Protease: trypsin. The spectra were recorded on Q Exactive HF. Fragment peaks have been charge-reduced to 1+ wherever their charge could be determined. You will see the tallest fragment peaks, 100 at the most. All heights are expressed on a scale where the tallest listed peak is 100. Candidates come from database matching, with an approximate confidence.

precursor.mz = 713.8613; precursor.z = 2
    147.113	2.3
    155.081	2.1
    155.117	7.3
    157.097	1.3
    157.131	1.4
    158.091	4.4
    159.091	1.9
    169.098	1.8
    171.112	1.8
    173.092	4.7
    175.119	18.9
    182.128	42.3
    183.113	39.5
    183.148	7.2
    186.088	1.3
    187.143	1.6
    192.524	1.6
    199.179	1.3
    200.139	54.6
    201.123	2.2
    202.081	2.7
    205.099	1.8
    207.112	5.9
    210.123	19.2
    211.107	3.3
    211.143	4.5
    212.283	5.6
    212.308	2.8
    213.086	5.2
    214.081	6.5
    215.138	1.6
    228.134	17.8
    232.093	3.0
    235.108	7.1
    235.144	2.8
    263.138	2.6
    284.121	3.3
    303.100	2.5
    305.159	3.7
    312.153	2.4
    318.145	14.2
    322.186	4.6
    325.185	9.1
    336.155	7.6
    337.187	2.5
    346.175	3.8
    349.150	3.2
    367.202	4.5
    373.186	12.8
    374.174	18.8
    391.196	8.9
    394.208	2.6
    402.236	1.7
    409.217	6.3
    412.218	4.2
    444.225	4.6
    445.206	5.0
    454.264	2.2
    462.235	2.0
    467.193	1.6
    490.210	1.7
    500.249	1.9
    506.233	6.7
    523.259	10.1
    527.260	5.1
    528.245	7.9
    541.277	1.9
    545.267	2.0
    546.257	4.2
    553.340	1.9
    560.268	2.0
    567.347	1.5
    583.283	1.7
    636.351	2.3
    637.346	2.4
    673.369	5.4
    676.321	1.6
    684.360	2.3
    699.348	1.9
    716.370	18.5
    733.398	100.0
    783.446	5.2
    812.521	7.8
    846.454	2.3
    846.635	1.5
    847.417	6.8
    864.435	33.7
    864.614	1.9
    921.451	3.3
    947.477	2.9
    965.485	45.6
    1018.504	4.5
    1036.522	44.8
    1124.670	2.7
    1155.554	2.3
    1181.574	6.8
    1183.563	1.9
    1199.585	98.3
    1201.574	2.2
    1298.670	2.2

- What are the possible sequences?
  QVYATMPINSFR [0.99]

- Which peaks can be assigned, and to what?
  internal AT-H2O at 155.081, y(1)-NH3 at 158.091, internal AT at 173.092, y(1) at 175.119, internal PI-CO at 183.148, a(2) at 200.139, internal NS at 202.081, internal YA-CO at 207.112, b(2)-H2O at 210.123, b(2)-NH3 at 211.107, internal PI at 211.143, b(2) at 228.134, internal YA at 235.108, internal VY-CO at 235.144, internal VY at 263.138, y(2)-NH3 at 305.159, internal YAT-H2O at 318.145, y(2) at 322.186, internal PIN at 325.185, internal YAT at 336.155, internal NSF at 349.150, y(6)^2 at 367.202, b(3)-H2O at 373.186, b(3)-NH3 at 374.174, b(3) at 391.196, y(3) at 409.217, internal PINS at 412.218, b(4)-H2O at 444.225, b(4)-NH3 at 445.206, b(4) at 462.235, internal YATM at 467.193, y(4)-NH3 at 506.233, y(4) at 523.259, b(5)-H2O at 545.267, b(5)-NH3 at 546.257, y(5) at 636.351, y(6)-NH3 at 716.370, y(6) at 733.398, y(7)-NH3 at 847.417, y(7) at 864.435, y(8)-H2O at 947.477, y(8) at 965.485, b(9) at 1018.504, y(9) at 1036.522, y(10)-H2O at 1181.574, y(10) at 1199.585, y(11) at 1298.670

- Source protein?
  Zinc finger protein 148 (ZNF148, Q9UQR1), residues 649 to 660.

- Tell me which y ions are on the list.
  y1, y2, y3, y4, y5, y6, y7, y8, y9, y10 and y11.

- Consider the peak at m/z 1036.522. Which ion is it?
  The peak at m/z 1036.522 comes from y(9), that is, the last 9 residues (ATMPINSFR), charge 1+.